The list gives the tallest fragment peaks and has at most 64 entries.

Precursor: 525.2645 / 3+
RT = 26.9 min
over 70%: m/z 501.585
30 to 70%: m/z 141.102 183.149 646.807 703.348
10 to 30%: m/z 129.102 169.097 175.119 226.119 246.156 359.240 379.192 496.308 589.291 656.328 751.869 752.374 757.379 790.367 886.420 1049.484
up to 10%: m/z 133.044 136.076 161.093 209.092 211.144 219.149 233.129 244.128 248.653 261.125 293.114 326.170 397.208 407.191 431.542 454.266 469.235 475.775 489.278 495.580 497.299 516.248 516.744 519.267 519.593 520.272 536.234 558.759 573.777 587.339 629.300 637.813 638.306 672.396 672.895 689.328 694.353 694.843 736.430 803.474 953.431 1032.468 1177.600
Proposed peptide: APIDKYETC[Carbamidomethyl]HLAR [very high]
PTMs: carbamidomethylation on C9
Molecular formula: C68H108N20O21S
Calculated mass: 1572.7719 Da
Precursor error: -0.1 ppm
Bonds covered: 12 of 12
Precursor neutral mass: 1572.772 Da
Residues whose order the peaks leave open: none
Labelled peaks:
133.044 → immonium C(cam)
136.076 → immonium Y
141.102 → a2
169.097 → b2
175.119 → y1
183.149 → internal PI-CO
211.144 → internal PI
244.128 → internal DK
246.156 → y2
248.653 → y4^2
293.114 → internal YE
326.170 → internal PID
359.240 → y3
379.192 → y6^2
397.208 → b4
407.191 → internal DKY
431.542 → y10^3
454.266 → internal PIDK
469.235 → y11^3
501.585 → y12^3
519.267 → p-H2O^3
519.593 → p-NH3^3
536.234 → internal DKYE
589.291 → y9^2
646.807 → y10^2
656.328 → y5
703.348 → y11^2
751.869 → y12^2
752.374 → y12^2 M+1
757.379 → y6
886.420 → y7
1049.484 → y8

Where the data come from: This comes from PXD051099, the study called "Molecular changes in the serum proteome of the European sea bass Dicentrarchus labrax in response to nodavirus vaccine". Organism(s): Dicentrarchus labrax. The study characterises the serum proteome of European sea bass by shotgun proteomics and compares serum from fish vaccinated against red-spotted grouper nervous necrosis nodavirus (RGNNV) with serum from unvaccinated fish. Sample conditions: material: blood serum. The protein sample was treated with trypsin for digestion. MS/MS acquired on Orbitrap Exploris 480.